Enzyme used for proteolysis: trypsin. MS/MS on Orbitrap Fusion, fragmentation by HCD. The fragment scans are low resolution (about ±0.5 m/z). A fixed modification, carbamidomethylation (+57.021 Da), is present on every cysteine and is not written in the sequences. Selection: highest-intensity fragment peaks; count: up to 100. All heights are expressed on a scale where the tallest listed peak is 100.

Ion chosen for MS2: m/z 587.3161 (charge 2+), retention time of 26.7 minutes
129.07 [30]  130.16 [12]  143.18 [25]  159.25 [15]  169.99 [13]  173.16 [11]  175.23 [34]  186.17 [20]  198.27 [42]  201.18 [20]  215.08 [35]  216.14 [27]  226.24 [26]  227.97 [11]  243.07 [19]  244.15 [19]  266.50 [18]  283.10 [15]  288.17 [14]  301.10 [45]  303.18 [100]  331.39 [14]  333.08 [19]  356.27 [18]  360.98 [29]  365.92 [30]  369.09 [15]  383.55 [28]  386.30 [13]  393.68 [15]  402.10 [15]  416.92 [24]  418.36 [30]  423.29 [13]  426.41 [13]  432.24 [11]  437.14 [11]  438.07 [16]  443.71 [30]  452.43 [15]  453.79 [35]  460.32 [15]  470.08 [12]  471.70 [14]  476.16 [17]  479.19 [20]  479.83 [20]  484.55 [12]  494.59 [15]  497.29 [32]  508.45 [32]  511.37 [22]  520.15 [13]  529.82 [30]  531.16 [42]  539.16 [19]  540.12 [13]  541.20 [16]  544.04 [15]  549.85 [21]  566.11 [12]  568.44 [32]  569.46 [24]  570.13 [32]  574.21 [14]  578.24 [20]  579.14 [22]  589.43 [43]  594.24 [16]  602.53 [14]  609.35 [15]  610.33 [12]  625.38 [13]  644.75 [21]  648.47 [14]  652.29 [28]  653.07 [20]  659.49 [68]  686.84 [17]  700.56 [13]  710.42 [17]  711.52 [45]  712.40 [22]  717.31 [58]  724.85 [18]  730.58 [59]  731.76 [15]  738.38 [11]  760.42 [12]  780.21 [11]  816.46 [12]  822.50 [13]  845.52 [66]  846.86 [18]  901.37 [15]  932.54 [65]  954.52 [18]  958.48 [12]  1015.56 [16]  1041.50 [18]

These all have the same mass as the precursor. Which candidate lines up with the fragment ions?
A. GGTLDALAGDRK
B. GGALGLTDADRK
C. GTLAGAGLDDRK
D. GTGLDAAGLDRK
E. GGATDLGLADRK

The answer is D, GTGLDAAGLDRK. For the b and y ions, the match counts are 12 for A, 8 for B, 6 for C, 15 for D and 9 for E.

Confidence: 0.99
Peak annotations: {"b2": 159.25, "b3-H2O": 198.27, "y2": 303.18, "y3": 418.36, "b6-H2O": 497.29, "y10 2+": 508.45, "y4": 531.16, "b8-H2O": 625.38, "y6": 659.49, "y7": 730.58, "y7 M+1": 731.76, "b9-H2O": 738.38, "y8": 845.52, "y9": 958.48, "y10": 1015.56}